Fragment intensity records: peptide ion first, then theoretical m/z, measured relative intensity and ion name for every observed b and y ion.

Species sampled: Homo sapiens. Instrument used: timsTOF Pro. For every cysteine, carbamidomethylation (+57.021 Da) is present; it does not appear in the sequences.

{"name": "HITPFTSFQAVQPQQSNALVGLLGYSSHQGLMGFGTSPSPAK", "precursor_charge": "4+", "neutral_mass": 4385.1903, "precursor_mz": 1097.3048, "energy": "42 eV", "mz": [352.198, 466.237, 530.267, 565.785, 596.319, 615.319, 899.450, 931.467, 991.990, 1011.491, 1059.526, 1098.066, 1130.563, 1229.631, 1357.690], "intensity": [45, 34, 68, 66, 44, 43, 52, 12, 100, 85, 49, 76, 41, 37, 6], "annotation": ["b3", "b8^2", "b9^2", "b10^2", "b5", "b11^2", "b16^2", "b8", "b18^2", "y20^2", "b9", "b20^2", "b10", "b11", "b12"]}

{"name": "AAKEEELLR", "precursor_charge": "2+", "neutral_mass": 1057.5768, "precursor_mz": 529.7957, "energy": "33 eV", "mz": [271.176, 400.219, 529.262, 530.330, 658.304, 659.372, 771.388, 788.415, 884.472, 916.510], "intensity": [77, 58, 35, 63, 100, 61, 46, 96, 53, 45], "annotation": ["b3", "b4", "b5", "y4", "b6", "y5", "b7", "y6", "b8", "y7"]}

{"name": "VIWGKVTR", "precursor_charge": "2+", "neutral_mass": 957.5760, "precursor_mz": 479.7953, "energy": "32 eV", "mz": [375.235, 399.239, 456.261, 503.330, 560.352, 746.431, 859.515], "intensity": [20, 19, 26, 19, 47, 100, 7], "annotation": ["y3", "b3", "b4", "y4", "y5", "y6", "y7"]}

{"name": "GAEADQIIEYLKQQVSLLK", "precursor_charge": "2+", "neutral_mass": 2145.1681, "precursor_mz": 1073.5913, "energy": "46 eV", "mz": [329.146, 444.173, 572.231, 685.315, 815.499, 943.594, 1056.678, 1203.589], "intensity": [33, 100, 84, 38, 46, 55, 15, 37], "annotation": ["b4", "b5", "b6", "b7", "y7", "y8", "y9", "b11"]}

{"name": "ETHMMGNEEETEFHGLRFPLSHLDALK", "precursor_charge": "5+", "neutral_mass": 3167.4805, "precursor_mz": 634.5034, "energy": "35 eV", "mz": [368.156, 465.676, 499.197, 559.345, 630.237, 733.928, 783.298, 801.302, 802.457, 896.520, 930.344, 991.036, 1140.641, 1184.600], "intensity": [73, 100, 71, 60, 25, 79, 34, 47, 49, 30, 47, 73, 42, 7], "annotation": ["b3", "b8^2", "b4", "y5", "b5", "y13^2", "b13^2", "b7", "y14^2", "y8", "b8", "y17^2", "y10", "y20^2"]}